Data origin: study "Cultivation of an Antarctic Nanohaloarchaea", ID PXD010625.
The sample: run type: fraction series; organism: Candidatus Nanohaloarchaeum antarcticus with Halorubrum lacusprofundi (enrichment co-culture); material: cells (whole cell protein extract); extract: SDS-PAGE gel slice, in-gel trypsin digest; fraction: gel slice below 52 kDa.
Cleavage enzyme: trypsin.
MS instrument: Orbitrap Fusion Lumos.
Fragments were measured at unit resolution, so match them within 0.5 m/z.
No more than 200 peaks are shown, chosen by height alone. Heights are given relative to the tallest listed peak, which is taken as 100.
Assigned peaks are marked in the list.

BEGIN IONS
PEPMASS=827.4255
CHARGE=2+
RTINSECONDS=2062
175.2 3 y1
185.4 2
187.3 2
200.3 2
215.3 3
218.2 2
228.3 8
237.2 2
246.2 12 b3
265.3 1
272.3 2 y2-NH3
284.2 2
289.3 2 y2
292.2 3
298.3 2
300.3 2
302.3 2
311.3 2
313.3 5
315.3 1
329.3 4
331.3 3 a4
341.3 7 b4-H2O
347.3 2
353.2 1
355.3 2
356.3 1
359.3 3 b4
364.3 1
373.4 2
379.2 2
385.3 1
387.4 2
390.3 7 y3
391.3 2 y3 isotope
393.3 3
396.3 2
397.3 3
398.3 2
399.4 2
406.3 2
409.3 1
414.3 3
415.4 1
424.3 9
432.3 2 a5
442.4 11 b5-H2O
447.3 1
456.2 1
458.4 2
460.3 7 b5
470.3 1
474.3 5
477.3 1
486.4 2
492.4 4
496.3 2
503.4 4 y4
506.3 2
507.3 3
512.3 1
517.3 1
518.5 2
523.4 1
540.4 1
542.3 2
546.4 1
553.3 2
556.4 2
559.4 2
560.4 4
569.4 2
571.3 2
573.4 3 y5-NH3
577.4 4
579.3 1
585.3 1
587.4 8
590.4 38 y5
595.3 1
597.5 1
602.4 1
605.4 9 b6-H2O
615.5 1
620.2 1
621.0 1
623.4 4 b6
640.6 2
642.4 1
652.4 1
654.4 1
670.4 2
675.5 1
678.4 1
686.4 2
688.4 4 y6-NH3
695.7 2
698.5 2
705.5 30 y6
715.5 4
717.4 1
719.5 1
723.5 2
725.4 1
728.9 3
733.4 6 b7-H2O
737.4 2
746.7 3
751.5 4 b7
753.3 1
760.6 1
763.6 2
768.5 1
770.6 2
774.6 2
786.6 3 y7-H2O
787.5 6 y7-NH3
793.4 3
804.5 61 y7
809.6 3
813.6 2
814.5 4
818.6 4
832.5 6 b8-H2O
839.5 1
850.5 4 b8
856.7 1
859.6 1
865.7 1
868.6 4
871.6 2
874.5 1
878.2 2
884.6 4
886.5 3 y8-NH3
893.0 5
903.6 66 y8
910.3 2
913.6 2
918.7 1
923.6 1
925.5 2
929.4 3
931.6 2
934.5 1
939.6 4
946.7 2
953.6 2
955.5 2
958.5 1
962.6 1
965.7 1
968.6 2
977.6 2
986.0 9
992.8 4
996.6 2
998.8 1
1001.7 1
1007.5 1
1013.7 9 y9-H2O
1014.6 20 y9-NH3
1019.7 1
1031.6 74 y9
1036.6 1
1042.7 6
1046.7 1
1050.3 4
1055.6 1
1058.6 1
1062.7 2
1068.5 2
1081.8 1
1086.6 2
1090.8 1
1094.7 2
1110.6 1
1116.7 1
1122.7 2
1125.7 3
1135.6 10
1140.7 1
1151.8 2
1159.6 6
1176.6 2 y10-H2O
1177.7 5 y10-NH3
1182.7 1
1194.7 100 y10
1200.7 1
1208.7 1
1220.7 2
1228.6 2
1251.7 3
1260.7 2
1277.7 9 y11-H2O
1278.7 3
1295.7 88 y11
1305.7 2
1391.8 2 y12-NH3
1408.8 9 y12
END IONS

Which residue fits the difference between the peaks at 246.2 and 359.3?
The residue matching the gap of 113.1 is leucine or isoleucine (L/I), residue mass 113.1.

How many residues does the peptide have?
15 residues long.

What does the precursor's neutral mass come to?
The value is 1652.836 Da, the product of (m/z − 1.00728) and 2.

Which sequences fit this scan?
SGTLTYQVVDSLTNR
Conf.: secure

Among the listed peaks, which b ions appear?
b3, b4, b5, b6, b7 and b8.

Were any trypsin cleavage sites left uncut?
Count: 0.